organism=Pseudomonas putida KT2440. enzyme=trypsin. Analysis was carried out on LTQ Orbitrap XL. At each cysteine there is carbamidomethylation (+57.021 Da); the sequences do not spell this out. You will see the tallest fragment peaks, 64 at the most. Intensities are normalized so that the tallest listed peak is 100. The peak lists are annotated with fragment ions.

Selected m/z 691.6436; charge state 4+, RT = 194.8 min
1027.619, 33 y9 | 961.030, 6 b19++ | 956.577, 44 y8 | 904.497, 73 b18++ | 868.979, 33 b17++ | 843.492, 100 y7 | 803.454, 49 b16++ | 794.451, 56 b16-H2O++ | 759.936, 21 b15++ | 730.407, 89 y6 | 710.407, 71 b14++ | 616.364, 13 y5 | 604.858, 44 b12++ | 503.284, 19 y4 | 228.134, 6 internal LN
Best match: GKLTGNAIRVPTPNVSMAILNLNLEK (0.90)
Error: -0.9 ppm
Protein: Glyceraldehyde-3-phosphate dehydrogenase (gapB, Q88KZ0)
Organism: Pseudomonas putida
Residues the ladder does not order: G1-T12, P13-N14, N23-K26